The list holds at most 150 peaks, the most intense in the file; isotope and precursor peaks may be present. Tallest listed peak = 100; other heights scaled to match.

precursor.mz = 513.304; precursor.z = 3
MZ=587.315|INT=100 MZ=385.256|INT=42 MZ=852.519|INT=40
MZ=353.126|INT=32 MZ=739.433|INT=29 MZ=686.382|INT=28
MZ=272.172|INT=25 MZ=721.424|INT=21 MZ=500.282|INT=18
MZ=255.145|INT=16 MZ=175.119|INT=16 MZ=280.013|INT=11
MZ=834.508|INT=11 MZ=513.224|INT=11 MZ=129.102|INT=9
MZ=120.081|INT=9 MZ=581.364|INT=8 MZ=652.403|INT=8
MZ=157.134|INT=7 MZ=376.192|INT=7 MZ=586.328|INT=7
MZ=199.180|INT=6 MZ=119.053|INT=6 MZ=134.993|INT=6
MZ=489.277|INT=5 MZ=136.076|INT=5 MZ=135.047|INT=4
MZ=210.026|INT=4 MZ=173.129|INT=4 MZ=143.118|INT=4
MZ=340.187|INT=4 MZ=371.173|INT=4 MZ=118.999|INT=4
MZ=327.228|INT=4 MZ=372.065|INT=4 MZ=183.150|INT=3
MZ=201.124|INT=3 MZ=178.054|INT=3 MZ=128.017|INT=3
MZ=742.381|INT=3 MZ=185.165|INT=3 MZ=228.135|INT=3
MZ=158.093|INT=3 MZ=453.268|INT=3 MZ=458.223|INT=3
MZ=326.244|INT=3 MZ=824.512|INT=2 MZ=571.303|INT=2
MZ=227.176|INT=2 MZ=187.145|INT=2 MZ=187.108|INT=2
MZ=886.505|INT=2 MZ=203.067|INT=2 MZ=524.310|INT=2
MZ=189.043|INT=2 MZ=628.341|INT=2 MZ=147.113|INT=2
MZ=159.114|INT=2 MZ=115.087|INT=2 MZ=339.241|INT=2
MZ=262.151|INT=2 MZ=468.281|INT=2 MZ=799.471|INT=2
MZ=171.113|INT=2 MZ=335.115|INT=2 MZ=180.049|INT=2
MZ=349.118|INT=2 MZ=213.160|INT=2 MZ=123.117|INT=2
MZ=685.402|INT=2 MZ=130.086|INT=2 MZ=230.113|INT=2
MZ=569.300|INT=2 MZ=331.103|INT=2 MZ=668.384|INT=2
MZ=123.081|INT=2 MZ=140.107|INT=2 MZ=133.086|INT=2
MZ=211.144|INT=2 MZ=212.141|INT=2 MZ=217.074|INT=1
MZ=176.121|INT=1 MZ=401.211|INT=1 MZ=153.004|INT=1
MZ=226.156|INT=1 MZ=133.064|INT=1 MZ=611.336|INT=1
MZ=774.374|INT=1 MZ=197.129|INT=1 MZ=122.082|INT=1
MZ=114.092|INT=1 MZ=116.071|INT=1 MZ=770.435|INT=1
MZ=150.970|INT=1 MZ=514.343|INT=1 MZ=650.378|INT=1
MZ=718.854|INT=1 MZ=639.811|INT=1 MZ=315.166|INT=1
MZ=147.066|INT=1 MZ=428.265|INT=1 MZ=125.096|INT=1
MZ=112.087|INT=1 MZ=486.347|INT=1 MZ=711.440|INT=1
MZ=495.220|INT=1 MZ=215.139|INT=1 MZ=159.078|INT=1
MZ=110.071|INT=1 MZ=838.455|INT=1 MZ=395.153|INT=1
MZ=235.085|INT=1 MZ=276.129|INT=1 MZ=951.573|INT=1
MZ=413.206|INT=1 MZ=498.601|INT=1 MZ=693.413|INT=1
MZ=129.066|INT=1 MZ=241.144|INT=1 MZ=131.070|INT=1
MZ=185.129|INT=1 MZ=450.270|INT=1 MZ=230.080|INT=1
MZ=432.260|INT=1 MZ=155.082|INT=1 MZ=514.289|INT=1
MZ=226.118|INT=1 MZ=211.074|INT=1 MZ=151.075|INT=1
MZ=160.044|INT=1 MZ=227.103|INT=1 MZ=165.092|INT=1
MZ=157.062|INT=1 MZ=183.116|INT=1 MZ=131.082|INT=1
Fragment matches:
175.119 y1
272.172 y2
385.256 y3
500.282 y4
587.315 y5
686.382 y6
799.471 y7
886.505 y8
226.156 b2
339.241 b3
468.281 b4
581.364 b5
652.403 b6
739.433 b7
852.519 b8
951.573 b9
158.093 y1-NH3
255.145 y2-NH3
569.300 y5-H2O
450.270 b4-H2O
721.424 b7-H2O
834.508 b8-H2O
711.440 a7
131.082 int. AS-CO
157.134 int. IA-CO
159.078 int. AS
159.114 int. VS-CO
173.129 int. SL-CO
183.150 int. PI-CO
185.129 int. IA
185.165 int. LV-CO
187.108 int. VS
201.124 int. SL
203.067 int. SD
211.144 int. PI
213.160 int. LV
340.187 int. PIE
413.206 int. SDIP
453.268 int. PIEI
524.310 int. PIEIA
611.336 int. PIEIAS
112.087 imm(R-NH3)
176.121 y1 isotope
ID: KPIEIASLVSDIPR
Est. probability: 99%
Modifications: none
Matched intensity: 63%
Source protein: Nuclear control of ATPase protein 2 (NCA2, Q12374)
Protein positions: 214-227
Neutral mass: 1536.890 Da

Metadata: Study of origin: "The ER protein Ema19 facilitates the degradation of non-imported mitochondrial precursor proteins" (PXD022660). Species listed for the study: Chlamydomonas reinhardtii and Saccharomyces cerevisiae. Sample conditions: material: cell lysate; medium: full medium with 2% glucose; extract: GFP-Trap co-immunoprecipitation, on-bead tryptic digest. Protein digestion was performed with trypsin. Note that the instrument was Q Exactive HF. Fragments with a clear isotope pattern were recalculated as singly charged ions.